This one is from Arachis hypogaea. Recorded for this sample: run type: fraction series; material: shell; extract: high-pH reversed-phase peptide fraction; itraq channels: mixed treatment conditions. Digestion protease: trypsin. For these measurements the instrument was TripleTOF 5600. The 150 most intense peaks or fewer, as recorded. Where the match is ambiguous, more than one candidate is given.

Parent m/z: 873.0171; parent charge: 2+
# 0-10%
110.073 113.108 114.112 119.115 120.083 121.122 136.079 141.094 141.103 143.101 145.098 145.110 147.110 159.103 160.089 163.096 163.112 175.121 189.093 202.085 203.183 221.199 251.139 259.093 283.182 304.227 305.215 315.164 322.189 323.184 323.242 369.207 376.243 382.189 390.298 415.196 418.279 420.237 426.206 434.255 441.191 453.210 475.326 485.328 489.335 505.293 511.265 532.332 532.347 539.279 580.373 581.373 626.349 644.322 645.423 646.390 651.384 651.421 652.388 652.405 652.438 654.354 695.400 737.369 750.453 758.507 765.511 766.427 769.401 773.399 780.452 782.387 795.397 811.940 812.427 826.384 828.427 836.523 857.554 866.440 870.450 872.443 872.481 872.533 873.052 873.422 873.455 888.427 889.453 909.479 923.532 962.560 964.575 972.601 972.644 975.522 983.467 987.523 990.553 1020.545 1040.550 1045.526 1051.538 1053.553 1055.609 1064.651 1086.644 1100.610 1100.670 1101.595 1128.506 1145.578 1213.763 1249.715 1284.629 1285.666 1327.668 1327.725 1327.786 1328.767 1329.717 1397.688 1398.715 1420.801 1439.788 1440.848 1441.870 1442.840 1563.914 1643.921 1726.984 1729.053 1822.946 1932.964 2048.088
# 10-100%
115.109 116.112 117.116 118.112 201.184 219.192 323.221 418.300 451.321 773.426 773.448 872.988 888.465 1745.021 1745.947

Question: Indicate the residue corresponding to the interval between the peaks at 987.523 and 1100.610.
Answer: Gap 113.087: leucine or isoleucine (L/I), residue mass 113.084.

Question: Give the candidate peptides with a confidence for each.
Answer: [iTRAQ8plex]-LNILVN[Deamidated]NVGTNIR (98%)

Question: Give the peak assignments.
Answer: parent at 1745.021; y7 at 773.426; reporter ion at 118.112; b1 at 418.300; reporter ion at 115.109; reporter ion at 117.116; y8 at 888.465; reporter ion at 116.112; reporter ion at 113.108; b11-H2O at 1439.788; reporter ion at 119.115; b3 at 645.423; reporter ion at 121.122; y1 at 175.121; reporter ion at 114.112; b2 at 532.332; y12 at 1327.725; y9 at 987.523; b4 at 758.507; a1 at 390.298; y10 at 1100.610; b7 at 1086.644; b6 at 972.601; y8-H2O at 870.450